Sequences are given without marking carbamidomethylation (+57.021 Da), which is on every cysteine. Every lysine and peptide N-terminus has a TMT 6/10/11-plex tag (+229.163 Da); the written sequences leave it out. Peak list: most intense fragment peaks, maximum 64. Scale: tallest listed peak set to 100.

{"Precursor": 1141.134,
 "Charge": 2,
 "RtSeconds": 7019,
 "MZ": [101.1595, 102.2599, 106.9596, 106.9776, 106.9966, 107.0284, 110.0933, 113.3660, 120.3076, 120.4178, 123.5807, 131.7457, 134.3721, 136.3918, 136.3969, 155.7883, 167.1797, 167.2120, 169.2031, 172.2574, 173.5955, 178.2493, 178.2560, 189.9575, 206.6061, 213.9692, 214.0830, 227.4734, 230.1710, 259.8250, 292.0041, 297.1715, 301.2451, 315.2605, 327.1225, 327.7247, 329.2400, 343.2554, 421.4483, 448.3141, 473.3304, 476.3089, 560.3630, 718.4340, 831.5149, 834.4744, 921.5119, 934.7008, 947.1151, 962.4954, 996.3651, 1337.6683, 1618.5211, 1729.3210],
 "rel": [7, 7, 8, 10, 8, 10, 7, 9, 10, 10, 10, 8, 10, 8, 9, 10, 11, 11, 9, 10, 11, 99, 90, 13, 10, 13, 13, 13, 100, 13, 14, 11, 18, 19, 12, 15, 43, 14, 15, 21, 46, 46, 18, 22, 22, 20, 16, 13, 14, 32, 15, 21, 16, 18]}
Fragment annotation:
473.3304 y2
560.3630 y3
718.4340 y5
831.5149 y6
329.2400 b1
476.3089 b2
834.4744 b5
921.5119 b6
1337.6683 b10
301.2451 a1
448.3141 a2
230.1710 cleaved tag
Top hit: VFPAW[+3.9949]SSAEEILASSPK
Confidence: highly likely
PTMs: oxidation to kynurenine on W5 | Share of listed intensity explained: 37% | Backbone bonds with an ion: 9 of 16 | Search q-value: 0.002 | Stretches of unproven order: P3-W5, S7-E10, A13-S14, P16-K17

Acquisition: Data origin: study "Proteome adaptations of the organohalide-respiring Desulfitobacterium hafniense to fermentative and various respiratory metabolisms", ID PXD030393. In terms of species, the sample is from Desulfitobacterium hafniense DCB-2. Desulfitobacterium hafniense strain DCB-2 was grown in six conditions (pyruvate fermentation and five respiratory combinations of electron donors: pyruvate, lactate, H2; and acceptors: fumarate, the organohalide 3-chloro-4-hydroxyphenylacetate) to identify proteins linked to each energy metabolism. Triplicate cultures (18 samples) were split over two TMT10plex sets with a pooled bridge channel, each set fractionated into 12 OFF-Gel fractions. Recorded for this sample: strain: DCB-2; material: cells; extract: OFF-Gel peptide fraction; fraction: 02. The proteins were cleaved with trypsin. Data were collected with HCD fragmentation on Orbitrap Fusion Lumos.